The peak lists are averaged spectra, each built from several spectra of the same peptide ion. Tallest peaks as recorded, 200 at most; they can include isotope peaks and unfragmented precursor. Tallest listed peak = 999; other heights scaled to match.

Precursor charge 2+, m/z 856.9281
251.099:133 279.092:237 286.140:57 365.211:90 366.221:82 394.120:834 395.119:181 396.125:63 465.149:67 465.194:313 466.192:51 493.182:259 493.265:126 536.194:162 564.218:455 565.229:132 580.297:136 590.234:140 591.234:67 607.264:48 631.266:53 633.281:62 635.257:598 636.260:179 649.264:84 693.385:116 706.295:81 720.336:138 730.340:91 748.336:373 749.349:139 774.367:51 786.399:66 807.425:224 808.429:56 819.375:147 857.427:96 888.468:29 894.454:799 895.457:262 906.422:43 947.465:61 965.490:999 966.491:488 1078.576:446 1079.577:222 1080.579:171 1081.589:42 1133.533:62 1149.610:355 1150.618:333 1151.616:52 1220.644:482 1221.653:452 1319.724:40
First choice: DYDVAALASNLSQAFK, very strong
Molecular formula: C76H117N19O26 | Calculated mass: 1711.8417 Da | Matched intensity: 91% | Order not fixed by the main ion series: D1-Y2, A14-K16
What each peak is:
365.211	y3
493.265	y4
580.297	y5
693.385	y6
807.425	y7
894.454	y8
965.490	y9
1078.576	y10
1149.610	y11
1220.644	y12
1319.724	y13
279.092	b2
394.120	b3
493.182	b4
564.218	b5
635.257	b6
748.336	b7
819.375	b8
906.422	b9
1133.533	b11
947.465	y9-H2O
730.340	b7-H2O
251.099	a2
465.194	a4
607.264	a6
720.336	a7
286.140	int. DVA
395.119	b3 iso1
396.125	b3 iso2
466.192	a4 iso1
565.229	b5 iso1
636.260	b6 iso1
749.349	b7 iso1
808.429	y7 iso1
895.457	y8 iso1
966.491	y9 iso1
1079.577	y10 iso1
1080.579	y10 iso2
1081.589	y10 iso3
1150.618	y11 iso1
1151.616	y11 iso2
1221.653	y12 iso1

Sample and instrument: Sample source (organism): Zea mays. Ions fragmented via CID.